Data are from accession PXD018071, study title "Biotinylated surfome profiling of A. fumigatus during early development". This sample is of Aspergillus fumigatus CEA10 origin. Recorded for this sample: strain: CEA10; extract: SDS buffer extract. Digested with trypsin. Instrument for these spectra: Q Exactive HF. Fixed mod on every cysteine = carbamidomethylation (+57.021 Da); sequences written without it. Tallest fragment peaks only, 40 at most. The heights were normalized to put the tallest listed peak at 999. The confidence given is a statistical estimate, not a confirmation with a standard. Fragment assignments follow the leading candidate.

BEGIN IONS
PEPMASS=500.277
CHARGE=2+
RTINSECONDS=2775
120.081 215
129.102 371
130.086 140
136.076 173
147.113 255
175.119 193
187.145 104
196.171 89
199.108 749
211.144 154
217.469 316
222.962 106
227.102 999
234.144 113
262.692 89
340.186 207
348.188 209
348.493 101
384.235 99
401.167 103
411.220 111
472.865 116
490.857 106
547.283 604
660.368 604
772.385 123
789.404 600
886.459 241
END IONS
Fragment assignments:
m/z 147.113: y1 +K
m/z 234.144: y2 +S
m/z 348.188: y3 +N
m/z 547.283: y5 +AQ
m/z 660.368: y6 +I
m/z 789.404: y7 +E
m/z 886.459: y8 +P
m/z 211.144: b2 +IP
m/z 340.186: b3 +E
m/z 129.102: y1-H2O
m/z 130.086: y1-NH3
m/z 772.385: y7-NH3
m/z 199.108: internal PE-CO
m/z 227.102: internal PE
m/z 411.220: internal PEIA
Putative peptide: IPEIAQNSK - 0.99
Organism: Aspergillus fumigatus
Order taken from the database: A5-Q6